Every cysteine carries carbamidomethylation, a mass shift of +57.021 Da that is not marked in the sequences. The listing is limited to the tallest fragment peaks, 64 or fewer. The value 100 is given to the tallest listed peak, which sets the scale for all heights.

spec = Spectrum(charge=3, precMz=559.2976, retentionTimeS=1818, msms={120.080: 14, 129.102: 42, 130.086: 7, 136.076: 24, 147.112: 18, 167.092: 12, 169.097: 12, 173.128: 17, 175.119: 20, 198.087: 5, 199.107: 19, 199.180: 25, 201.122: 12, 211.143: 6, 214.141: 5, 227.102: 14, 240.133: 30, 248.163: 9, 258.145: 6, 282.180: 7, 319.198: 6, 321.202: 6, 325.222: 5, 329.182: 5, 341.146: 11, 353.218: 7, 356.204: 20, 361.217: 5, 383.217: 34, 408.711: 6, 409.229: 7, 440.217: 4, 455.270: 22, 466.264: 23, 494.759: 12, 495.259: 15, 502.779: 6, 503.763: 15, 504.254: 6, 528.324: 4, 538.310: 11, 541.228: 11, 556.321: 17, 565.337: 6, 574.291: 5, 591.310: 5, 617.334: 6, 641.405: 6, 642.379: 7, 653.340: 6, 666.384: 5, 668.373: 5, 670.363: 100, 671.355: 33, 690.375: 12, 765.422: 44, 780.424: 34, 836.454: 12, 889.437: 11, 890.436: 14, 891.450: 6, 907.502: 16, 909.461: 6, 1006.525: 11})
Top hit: RQAVTNPENTVFATK
Confidence: firm, 99%
Mass error: +1.2 ppm; Bonds covered: 12 of 14; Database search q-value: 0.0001; Taxon: Toxoplasma gondii; Observed mass: 1674.871 Da; Stretches of unproven order: R1-A3
Explained peaks: Imm-F (120.08); y1-18 (129.10); y1-17 (130.09); y1 (147.11); internal-VT-28 (173.13); internal-PE-28 (199.11); internal-VT (201.12); internal-PE (227.10); y2 (248.16); y3 (319.20); internal-NPE (341.15); b3 (356.20); b8-17^2 (440.22); b4 (455.27); y4 (466.26); y9-18^2 (494.76); y9-17^2 (495.26); y9^2 (503.76); a5 (528.32); b5-18 (538.31); b5 (556.32); y5 (565.34); b6-17 (653.34); y6 (666.38); b6 (670.36); y7 (780.42); y8-18 (891.45); y8 (909.46); y9 (1006.53)

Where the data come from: Sample origin: Toxoplasma gondii GT1. The protease used was trypsin. Instrument used: Q Exactive Plus.